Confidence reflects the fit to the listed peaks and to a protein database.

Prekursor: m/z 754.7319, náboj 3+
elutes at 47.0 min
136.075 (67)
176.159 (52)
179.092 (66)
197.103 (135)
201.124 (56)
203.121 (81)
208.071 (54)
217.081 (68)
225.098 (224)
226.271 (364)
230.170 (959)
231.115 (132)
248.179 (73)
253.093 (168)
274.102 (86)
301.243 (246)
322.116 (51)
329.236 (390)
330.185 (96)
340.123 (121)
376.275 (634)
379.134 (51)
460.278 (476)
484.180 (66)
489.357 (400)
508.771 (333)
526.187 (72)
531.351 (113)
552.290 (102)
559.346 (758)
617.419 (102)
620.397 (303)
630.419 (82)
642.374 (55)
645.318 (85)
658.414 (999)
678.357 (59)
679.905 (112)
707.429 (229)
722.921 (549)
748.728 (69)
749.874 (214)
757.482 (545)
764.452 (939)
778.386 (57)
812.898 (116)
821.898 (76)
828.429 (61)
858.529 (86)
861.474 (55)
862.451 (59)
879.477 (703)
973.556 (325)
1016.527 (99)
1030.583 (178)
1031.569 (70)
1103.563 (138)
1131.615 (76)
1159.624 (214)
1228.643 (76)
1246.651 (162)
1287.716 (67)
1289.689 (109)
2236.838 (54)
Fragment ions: 197.103 -> int(SH-CO) | 201.124 -> int(VT) | 203.121 -> int(MV-CO) | 217.081 -> int(TD) | 225.098 -> int(SH) | 230.170 -> intact tag | 231.115 -> int(MV) | 253.093 -> int(HD) | 274.102 -> int(TDG) | 301.243 -> a1 | 322.116 -> int(SHD-H2O) | 329.236 -> b1 | 330.185 -> int(MVV) | 340.123 -> int(SHD) | 376.275 -> y1 | 460.278 -> b2 | 489.357 -> y2 | 508.771 -> y7^2 | 531.351 -> a3 | 552.290 -> y8^2 | 559.346 -> b3 | 620.397 -> y3 | 630.419 -> a4 | 645.318 -> y10^2 | 658.414 -> b4 | 707.429 -> y4 | 748.728 -> precursor-H2O^3 | 749.874 -> b12^2 | 757.482 -> b5 | 764.452 -> y5 | 778.386 -> b13^2 | 812.898 -> b14-H2O^2 | 821.898 -> b14^2 | 858.529 -> b6 | 861.474 -> y6-H2O | 862.451 -> y6-NH3 | 879.477 -> y6 | 973.556 -> b7 | 1016.527 -> y7 | 1030.583 -> b8 | 1103.563 -> y8 | 1159.624 -> b9 | 1228.643 -> b10-H2O | 1246.651 -> b10
Match: (tmt)-VMVVVTDGESHDGSMLK(tmt)
Posterior probability: 99%
Modified residues: a TMT 6/10/11-plex tag on the N-terminus and a TMT 6/10/11-plex tag on K17
Monoisotopic mass: 2261.1801 Da
Precursor mass error: -2.8 ppm
Bond coverage: 16 of 16

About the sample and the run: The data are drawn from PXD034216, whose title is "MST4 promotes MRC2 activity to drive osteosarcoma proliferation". Derived from Homo sapiens. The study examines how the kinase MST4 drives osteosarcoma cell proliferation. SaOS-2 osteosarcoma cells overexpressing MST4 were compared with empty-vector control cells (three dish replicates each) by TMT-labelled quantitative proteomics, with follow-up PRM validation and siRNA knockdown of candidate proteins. Recorded for this sample: strain: SaOS-2; material: osteosarcoma cells; tmt mix: MST4 overexpression and empty vector control, three replicates each. Digestion enzyme: trypsin. Setup: Orbitrap Fusion, HCD.